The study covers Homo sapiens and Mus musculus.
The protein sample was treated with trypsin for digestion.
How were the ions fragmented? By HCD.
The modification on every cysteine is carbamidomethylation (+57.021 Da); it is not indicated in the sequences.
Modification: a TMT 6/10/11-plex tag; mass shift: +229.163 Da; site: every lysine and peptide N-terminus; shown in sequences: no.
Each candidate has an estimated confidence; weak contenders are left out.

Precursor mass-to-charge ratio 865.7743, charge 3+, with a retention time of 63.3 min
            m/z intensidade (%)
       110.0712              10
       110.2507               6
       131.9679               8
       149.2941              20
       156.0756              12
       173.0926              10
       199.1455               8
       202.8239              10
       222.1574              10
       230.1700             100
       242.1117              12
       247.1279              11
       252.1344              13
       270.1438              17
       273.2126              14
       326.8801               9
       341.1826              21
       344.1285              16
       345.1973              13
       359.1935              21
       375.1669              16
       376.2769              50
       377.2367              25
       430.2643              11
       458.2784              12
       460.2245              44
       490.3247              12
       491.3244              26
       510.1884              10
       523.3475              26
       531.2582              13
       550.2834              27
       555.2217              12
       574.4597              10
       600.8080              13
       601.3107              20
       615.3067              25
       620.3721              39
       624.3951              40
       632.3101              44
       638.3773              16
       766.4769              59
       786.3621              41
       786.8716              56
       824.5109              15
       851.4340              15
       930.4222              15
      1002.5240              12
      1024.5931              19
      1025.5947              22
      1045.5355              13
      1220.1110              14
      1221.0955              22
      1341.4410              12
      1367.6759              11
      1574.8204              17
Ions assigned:
376.2769  y1 +K
523.3475  y2 +F
624.3951  y3 +T
824.5109  y5 +SI
1024.5931  y7 +AE
345.1973  b1 +D
460.2245  b2 +D
531.2582  b3 +A
632.3101  b4 +T
550.2834  b8++
786.3621  b12++
252.1344  ATP-H2O internal
270.1438  ATP internal
344.1285  PMD internal
230.1700  tag ion
1025.5947  y7 isotope
Best hit: DDATPVRDEPMDAESITFK
Probability correct: 99%
Mods: only the fixed ones; Elemental formula: C106[13C]8H181N25[15N]2O39S; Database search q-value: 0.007; Residues whose order the peaks leave open: P5-D8, E9-D12, A13-E14, S15-I16